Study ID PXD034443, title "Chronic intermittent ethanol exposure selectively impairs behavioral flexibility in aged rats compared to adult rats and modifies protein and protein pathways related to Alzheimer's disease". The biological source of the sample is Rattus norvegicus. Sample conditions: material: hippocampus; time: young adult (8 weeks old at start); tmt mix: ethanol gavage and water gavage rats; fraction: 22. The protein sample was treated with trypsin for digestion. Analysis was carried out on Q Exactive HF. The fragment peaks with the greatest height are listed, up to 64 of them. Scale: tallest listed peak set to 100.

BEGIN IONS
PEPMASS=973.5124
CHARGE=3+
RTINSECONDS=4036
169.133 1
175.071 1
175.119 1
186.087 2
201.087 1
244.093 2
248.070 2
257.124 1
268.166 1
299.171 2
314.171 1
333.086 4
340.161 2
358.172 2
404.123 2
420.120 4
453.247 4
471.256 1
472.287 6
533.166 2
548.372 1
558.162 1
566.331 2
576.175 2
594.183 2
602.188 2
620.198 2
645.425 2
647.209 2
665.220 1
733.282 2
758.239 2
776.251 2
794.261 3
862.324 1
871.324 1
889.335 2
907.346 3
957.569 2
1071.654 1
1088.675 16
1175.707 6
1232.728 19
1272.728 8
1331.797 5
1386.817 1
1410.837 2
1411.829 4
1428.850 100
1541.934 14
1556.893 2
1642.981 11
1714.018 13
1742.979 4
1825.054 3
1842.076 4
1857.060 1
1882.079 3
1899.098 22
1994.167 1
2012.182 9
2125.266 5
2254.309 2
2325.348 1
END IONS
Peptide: SSSC[+57.0215]GDAELLGQATLPVGSPSK[+304.2071]PLSR 0.99
Modifications: carbamidomethylation on C4 and a TMTpro tag on K22; Formula: C117[13C]7H209N33[15N]2O43S; Monoisotopic mass: 2917.5140 Da; Precursor error: +0.5 ppm; Explained intensity: 86%; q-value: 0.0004; From protein: C2CD2-like (C2cd2l, F7EUW3); Protein positions: 356-381; Protein's organism: Rattus norvegicus; Measured neutral mass: 2917.515 Da; Stretches of unproven order: S3-D6, P20-K22, P23-S25
Fragment ions:
b2+ 175.07
y1+ 175.12
int. GQ 186.09
int. AE 201.09
b3-H2O+ 244.09
int. SC[+57.0215] 248.07
int. GQA 257.12
int. LGQ 299.17
int. AEL 314.17
int. C[+57.0215]GD 333.09
int. GQAT 358.17
b4-H2O+ 404.12
int. SC[+57.0215]GD 420.12
y4+ 472.29
b6-H2O+ 576.18
b6+ 594.18
b7-H2O+ 647.21
b7+ 665.22
b8-H2O+ 776.25
b8+ 794.26
b9-H2O+ 889.34
b9+ 907.35
y7-NH3+ 1071.65
y7+ 1088.68
y8+ 1175.71
y9+ 1232.73
y10+ 1331.80
y11-H2O+ 1410.84
y11-NH3+ 1411.83
y11+ 1428.85
y12+ 1541.93
y13+ 1642.98
y14+ 1714.02
y15-NH3+ 1825.05
y15+ 1842.08
y16-NH3+ 1882.08
y16+ 1899.10
y17-H2O+ 1994.17
y17+ 2012.18
y18+ 2125.27
y19+ 2254.31
y20+ 2325.35